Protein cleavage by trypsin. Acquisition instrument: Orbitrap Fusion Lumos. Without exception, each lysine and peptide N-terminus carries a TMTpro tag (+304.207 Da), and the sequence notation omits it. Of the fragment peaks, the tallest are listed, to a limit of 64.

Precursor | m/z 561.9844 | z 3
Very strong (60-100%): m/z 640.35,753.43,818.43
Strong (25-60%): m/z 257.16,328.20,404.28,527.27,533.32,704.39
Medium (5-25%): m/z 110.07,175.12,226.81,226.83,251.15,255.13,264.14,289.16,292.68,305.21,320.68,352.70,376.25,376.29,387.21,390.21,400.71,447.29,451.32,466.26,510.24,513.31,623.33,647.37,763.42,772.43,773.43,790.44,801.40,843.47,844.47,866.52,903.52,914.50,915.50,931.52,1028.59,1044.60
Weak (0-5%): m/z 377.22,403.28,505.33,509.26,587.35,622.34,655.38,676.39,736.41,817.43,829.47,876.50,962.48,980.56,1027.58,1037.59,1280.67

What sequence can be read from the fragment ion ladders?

Taking the precursor at m/z 561.9844 with its charge of 3+, we get a neutral mass of 1682.931 Da.

Starting from water plus a proton (19.018), the y series reads from the C-terminus:
y1 175.12: +156.10 = R
y2 289.16: +114.04 = N
y3 390.21: +101.05 = T
y4 527.27: +137.06 = H
y5 640.35: +113.08 = L/I
y6 753.43: +113.08 = L/I
y7 866.52: +113.09 = L/I
y8 980.56: +114.04 = N
y9 1037.59: +57.03 = G
y11 1280.67: +243.08 = a mass that would fit D + Q, or E + N
Delta mass, final y ion to intact peptide (MH+): 403.27 = V with the terminal +304.21

b series from the N-terminal end, starting value H+ (1.007):
b1 404.28: +403.27 = V with the terminal +304.21
b2 533.32: +129.04 = E
b3 647.37: +114.05 = N
b4 704.39: +57.02 = G
b5 818.43: +114.04 = N
b6 931.52: +113.09 = L/I
b7 1044.60: +113.08 = L/I

The spectrum matches VENGNIILHTNR, whose calculated mass is 1682.939 Da. The ladders do not distinguish L from I.

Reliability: 99%
Fragment annotation: 110.07 [H immonium] | 175.12 [y1] | 251.15 [internal LH] | 255.13 [y4-18^2+] | 264.14 [y4^2+] | 289.16 [y2] | 305.21 [intact tag] | 320.68 [y5^2+] | 376.29 [a1] | 377.22 [y6^2+] | 390.21 [y3] | 404.28 [b1] | 505.33 [a2] | 509.26 [y4-18] | 510.24 [y4-17] | 527.27 [y4] | 533.32 [b2] | 622.34 [y5-18] | 623.33 [y5-17] | 640.35 [y5] | 647.37 [b3] | 676.39 [a4] | 704.39 [b4] | 736.41 [y6-17] | 753.43 [y6] | 790.44 [a5] | 801.40 [b5-17] | 818.43 [b5] | 866.52 [y7] | 903.52 [a6] | 931.52 [b6] | 980.56 [y8] | 1027.58 [b7-17] | 1037.59 [y9] | 1044.60 [b7] | 1280.67 [y11]
Probable second peptide in the scan: AHAAIAAGQLAVER (3+, m/z 561.33): 513.31 [b2] | 587.35 [y5] | 655.38 [b4] | 772.43 [y7] | 843.47 [y8] | 914.50 [y9]